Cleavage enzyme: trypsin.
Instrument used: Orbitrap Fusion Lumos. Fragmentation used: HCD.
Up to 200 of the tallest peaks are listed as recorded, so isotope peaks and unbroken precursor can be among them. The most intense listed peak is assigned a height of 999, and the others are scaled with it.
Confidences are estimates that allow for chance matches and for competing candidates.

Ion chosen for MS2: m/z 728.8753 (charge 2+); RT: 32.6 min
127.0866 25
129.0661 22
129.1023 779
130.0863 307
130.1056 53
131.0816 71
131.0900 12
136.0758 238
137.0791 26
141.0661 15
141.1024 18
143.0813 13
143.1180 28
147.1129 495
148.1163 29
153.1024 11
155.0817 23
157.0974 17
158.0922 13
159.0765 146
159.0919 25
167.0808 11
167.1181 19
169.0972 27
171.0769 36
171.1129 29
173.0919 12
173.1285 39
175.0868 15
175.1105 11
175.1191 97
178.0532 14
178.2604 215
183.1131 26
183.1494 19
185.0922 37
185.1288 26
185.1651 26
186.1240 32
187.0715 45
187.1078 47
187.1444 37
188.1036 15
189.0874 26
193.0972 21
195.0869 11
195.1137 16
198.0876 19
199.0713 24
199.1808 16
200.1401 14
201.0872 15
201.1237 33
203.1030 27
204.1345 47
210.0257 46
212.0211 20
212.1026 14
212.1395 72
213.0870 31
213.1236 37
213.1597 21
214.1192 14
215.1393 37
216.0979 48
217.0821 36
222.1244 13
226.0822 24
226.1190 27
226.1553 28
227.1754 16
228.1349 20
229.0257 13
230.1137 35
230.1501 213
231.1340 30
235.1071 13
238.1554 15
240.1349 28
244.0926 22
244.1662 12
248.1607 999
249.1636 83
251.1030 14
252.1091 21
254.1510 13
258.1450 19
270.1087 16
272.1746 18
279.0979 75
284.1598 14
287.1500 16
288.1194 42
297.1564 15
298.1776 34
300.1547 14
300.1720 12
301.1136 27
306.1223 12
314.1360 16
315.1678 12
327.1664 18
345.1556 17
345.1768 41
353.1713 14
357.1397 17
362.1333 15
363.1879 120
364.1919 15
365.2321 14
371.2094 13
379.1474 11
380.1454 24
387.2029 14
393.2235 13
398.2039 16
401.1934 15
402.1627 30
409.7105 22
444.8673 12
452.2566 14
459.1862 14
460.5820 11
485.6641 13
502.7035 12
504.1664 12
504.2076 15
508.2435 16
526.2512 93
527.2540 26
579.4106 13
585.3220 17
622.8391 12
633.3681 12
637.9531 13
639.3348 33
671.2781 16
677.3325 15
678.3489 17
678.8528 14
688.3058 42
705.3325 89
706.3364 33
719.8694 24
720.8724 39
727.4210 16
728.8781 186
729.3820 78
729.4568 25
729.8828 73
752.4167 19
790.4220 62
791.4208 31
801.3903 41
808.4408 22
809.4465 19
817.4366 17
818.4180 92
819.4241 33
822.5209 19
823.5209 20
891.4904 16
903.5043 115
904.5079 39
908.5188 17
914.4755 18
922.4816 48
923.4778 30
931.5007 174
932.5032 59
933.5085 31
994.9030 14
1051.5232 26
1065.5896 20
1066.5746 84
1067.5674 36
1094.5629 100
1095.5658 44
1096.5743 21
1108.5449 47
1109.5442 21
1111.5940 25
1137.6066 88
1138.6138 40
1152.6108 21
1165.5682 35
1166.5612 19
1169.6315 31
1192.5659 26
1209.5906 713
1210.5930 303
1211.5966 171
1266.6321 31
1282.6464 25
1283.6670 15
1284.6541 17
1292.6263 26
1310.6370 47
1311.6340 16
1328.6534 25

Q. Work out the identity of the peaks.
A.
* 147.11 = y(1) +K
* 248.16 = y(2) +T
* 363.19 = y(3) +D
* 526.25 = y(4) +Y
* 639.33 = y(5) +I
* 752.42 = y(6) +L
* 908.52 = y(7) +R
* 1169.63 = y(9) +NF
* 585.32 = y(9) 2+
* 678.35 = y(11) 2+ +GE
* 159.08 = b(2) +TG
* 288.12 = b(3) +E
* 402.16 = b(4) +N
* 705.33 = b(6) +FR
* 353.17 = b(6) 2+
* 818.42 = b(7) +L
* 409.71 = b(7) 2+
* 931.50 = b(8) +I
* 1094.56 = b(9) +Y
* 1209.59 = b(10) +D
* 1310.64 = b(11) +T
* 129.10 = y(1)-H2O
* 130.09 = y(1)-NH3
* 230.15 = y(2)-H2O
* 231.13 = y(2)-NH3
* 345.18 = y(3)-H2O
* 508.24 = y(4)-H2O
* 891.49 = y(7)-NH3
* 1152.61 = y(9)-NH3
* 141.07 = b(2)-H2O
* 270.11 = b(3)-H2O
* 688.31 = b(6)-NH3
* 801.39 = b(7)-NH3
* 914.48 = b(8)-NH3
* 1192.57 = b(10)-NH3
* 1292.63 = b(11)-H2O
* 131.08 = a(2)
* 677.33 = a(6)
* 790.42 = a(7)
* 903.50 = a(8)
* 1066.57 = a(9)
* 1282.65 = a(11)
* 719.87 = precursor-H2O 2+
* 728.88 = precursor 2+
* 187.07 = int. GE
* 189.09 = int. DT-CO
* 199.07 = int. DT-H2O
* 199.18 = int. LI-CO
* 216.10 = int. EN-CO
* 217.08 = int. DT
* 226.08 = int. EN-H2O
* 227.18 = int. LI
* 244.09 = int. EN
* 251.10 = int. YD-CO
* 279.10 = int. YD
* 301.11 = int. GEN
* 362.13 = int. YDT-H2O
* 380.15 = int. YDT
* 136.08 = immonium Y
* 130.11 = y(1)-H2O M+1
* 131.09 = y(1)-NH3 M+1
* 137.08 = immonium Y M+1
* 148.12 = y(1) M+1
* 249.16 = y(2) M+1
* 364.19 = y(3) M+1
* 527.25 = y(4) M+1
* 678.85 = y(11) 2+ M+1
* 706.34 = b(6) M+1
* 729.38 = precursor 2+ M+1
* 729.88 = precursor 2+ M+2
* 791.42 = a(7) M+1
* 819.42 = b(7) M+1
* 904.51 = a(8) M+1
* 932.50 = b(8) M+1
* 933.51 = b(8) M+2
* 1095.57 = b(9) M+1
* 1096.57 = b(9) M+2
* 1210.59 = b(10) M+1
* 1211.60 = b(10) M+2
* 1311.63 = b(11) M+1

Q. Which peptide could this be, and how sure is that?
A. TGENFRLIYDTK, high

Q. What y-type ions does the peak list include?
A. y1, y2, y3, y4, y5, y6, y7, y9 and y11.

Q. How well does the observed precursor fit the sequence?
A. Taking 728.8752 as the calculated m/z, the error equals +0.2 ppm.

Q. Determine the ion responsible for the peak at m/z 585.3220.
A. mz=585.3220; ion=y(9) 2+; description=the last 9 residues (NFRLIYDTK), charge 2+